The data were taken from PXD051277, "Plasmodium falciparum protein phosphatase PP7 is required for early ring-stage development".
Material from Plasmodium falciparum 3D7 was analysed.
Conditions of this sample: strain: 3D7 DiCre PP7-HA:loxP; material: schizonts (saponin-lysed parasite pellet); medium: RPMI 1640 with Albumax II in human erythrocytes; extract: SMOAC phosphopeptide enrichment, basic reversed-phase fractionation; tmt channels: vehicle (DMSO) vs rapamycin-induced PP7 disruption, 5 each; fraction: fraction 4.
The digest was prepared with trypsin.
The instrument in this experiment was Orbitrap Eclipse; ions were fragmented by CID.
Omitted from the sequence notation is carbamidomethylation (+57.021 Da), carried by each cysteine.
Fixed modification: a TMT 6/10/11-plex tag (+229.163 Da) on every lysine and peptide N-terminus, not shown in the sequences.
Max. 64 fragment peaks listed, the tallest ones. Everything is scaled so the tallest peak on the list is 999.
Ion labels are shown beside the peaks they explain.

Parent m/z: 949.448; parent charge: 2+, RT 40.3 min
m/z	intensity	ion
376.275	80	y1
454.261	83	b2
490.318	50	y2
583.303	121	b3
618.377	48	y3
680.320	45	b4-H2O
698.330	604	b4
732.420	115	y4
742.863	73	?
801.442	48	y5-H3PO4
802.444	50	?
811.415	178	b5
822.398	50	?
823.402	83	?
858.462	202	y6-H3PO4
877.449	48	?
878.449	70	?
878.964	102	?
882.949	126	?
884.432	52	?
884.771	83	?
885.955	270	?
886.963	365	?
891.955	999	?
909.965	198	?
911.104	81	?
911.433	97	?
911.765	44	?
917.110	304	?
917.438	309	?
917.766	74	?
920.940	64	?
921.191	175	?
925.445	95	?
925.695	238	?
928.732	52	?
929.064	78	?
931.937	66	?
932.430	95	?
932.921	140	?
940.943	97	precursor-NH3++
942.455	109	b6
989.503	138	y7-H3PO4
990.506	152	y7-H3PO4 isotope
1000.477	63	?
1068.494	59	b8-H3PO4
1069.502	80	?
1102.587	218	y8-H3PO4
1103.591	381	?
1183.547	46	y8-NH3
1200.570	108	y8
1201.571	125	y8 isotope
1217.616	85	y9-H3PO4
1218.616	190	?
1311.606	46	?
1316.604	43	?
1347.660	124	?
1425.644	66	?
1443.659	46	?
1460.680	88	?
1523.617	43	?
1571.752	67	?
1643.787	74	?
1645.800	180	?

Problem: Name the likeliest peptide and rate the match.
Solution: SHEDIMGS[Phospho]NQNK (99%)

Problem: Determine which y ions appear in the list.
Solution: y1, y2, y3, y4 and y8.